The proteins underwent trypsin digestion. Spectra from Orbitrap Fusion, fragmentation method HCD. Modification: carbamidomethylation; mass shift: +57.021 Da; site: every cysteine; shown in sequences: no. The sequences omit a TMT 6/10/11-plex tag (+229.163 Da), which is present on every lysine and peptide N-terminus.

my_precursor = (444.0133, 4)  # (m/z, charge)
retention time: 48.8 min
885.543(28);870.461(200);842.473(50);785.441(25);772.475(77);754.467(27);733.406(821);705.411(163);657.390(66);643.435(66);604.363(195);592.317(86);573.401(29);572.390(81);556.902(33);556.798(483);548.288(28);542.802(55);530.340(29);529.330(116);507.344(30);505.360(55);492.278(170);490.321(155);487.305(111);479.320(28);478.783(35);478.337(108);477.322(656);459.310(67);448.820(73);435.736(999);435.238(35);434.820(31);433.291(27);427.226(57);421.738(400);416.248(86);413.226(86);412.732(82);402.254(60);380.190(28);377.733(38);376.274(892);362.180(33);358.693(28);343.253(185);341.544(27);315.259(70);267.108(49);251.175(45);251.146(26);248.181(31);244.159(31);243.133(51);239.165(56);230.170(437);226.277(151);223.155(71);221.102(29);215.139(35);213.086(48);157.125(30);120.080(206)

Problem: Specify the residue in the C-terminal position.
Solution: Lysine (K)

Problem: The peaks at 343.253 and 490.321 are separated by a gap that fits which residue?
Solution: Gap: 147.068 | Match: phenylalanine (F) | Residue mass: 147.068

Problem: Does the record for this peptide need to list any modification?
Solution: No reportable modification.

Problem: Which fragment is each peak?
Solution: 120.080: Imm-F; 215.139: int(LT); 230.170: whole tag; 239.165: y2++; 243.133: int(IE); 267.108: int(EH); 315.259: a1; 343.253: b1; 362.180: int(EHI-H2O); 376.274: y1; 380.190: int(EHI); 427.226: b5-NH3++; 435.736: b5++; 459.310: y2-H2O; 477.322: y2; 490.321: b2; 492.278: b6++; 548.288: b7-NH3++; 556.798: b7++; 572.390: y3-H2O; 592.317: b8++; 604.363: b3; 643.435: y4-H2O; 705.411: a4; 733.406: b4; 772.475: y5-H2O; 842.473: a5; 870.461: b5

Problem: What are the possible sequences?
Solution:
  LFNEHIEALTK [99%]

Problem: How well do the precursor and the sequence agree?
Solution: Calculated m/z 444.0132 implies an error of +0.2 ppm.

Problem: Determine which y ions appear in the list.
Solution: y1 and y2.

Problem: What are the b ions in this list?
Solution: b1, b2, b3, b4, b5, b6, b7 and b8.